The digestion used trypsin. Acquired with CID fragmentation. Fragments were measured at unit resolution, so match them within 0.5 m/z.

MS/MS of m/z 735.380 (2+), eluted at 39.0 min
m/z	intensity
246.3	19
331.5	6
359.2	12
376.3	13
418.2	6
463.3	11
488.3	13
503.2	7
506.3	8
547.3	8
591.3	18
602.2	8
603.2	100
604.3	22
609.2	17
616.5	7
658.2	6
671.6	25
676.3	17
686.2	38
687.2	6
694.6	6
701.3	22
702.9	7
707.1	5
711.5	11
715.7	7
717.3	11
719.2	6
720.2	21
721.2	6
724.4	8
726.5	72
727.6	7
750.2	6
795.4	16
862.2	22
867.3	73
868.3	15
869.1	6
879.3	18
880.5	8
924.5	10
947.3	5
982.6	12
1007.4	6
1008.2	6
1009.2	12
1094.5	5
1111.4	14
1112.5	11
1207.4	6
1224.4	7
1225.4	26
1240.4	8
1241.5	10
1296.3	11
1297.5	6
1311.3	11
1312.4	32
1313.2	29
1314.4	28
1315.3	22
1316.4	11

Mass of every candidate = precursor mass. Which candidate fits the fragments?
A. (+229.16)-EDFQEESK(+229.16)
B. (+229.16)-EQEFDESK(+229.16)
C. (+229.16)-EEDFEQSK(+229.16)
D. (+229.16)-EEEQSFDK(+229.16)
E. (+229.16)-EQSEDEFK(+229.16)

C; (+229.16)-EEDFEQSK(+229.16).

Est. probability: 99%
Fragment matches:
- y1, 376.3
- y2, 463.3
- y3, 591.3
- y4, 720.2
- y5, 867.3
- y6, 982.6
- y7, 1111.4
- b1, 359.2
- b2, 488.3
- b3, 603.2
- b4, 750.2
- b5, 879.3
- b6, 1007.4
- y7-H2O 2+, 547.3
- parent-H2O 2+, 726.5
- b3 13C, 604.3
- y4 13C, 721.2
- y5 13C, 868.3
- b5 13C, 880.5
- y7 13C, 1112.5